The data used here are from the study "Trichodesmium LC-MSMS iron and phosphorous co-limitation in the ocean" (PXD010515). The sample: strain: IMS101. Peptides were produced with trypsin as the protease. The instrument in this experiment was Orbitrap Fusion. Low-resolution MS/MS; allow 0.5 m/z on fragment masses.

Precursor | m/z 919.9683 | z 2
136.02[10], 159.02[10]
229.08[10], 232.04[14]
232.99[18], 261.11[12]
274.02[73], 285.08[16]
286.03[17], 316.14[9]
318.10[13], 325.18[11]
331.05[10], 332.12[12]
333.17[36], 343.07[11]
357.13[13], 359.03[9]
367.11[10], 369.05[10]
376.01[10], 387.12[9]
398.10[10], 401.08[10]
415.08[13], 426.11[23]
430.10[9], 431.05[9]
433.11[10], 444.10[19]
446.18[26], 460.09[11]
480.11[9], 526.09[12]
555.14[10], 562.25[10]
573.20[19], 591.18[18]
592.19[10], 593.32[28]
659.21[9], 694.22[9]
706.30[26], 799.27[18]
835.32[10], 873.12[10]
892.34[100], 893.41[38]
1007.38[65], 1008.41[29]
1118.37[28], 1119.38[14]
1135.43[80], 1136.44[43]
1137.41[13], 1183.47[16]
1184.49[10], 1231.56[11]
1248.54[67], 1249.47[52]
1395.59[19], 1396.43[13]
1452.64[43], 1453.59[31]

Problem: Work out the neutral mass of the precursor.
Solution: Taking the proton mass 1.00728 off the m/z and then multiplying by 2 gives 1837.922 Da.

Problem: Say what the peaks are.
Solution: y8 at 892.34, y10 at 1135.43, b3 at 274.02, y11 at 1248.54, y9 at 1007.38, y11 isotope at 1249.47, y10 isotope at 1136.44, y13 at 1452.64, y8 isotope at 893.41, y3 at 333.17, y13 isotope at 1453.59, y9 isotope at 1008.41, y5 at 593.32, y6 at 706.30, y4 at 446.18, b5-H2O at 426.11, b5 at 444.10, y12 at 1395.59, b6-H2O at 573.20, b6 at 591.18, y2 at 232.04, y12 isotope at 1396.43, y11-NH3 at 1231.56, b4-H2O at 369.05, y7 at 835.32, b2 at 159.02, a4 at 359.03, b4 at 387.12, y3-NH3 at 316.14

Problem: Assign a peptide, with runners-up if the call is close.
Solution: TGDLGFLQDGELFITGR [0.99]

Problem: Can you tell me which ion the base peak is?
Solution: Ion: y8. m/z: 892.34. Corresponds to the last 8 residues (GELFITGR), charge 1+.